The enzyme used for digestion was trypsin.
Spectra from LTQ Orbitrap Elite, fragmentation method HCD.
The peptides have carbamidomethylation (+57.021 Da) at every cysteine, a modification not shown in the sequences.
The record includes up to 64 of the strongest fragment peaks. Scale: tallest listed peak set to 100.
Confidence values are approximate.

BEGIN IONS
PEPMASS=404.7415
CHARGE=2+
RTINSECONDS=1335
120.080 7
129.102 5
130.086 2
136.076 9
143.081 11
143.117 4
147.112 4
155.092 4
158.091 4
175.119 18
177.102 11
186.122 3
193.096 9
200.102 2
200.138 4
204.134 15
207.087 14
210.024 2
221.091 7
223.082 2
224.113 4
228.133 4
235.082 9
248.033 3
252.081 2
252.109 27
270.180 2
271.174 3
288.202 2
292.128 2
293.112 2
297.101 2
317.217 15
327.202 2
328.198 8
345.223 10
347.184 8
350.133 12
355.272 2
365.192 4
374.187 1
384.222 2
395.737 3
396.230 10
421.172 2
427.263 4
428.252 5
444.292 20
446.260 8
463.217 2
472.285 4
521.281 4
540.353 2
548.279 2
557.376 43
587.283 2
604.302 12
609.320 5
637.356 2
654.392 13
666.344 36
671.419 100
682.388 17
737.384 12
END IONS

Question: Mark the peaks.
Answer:
  175.119 y1 +R
  288.202 y2 +I
  345.223 y3 +G
  444.292 y4 +V
  557.376 y5 +L
  671.419 y6 +N
  252.109 b2 +HN
  365.192 b3 +L
  521.281 b5 +VG
  158.091 y1-NH3
  271.174 y2-NH3
  328.198 y3-NH3
  427.263 y4-NH3
  540.353 y5-NH3
  654.392 y6-NH3
  235.082 b2-NH3
  347.184 b3-H2O
  224.113 a2
  395.737 precursor-H2O^2
  396.230 precursor-NH3^2
  200.138 internal-NL-CO
  228.133 internal-NL
  270.180 internal-LVG
  327.202 internal-NLV
  384.222 internal-NLVG

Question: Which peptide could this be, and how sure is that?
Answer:
* HNLVGIR 99%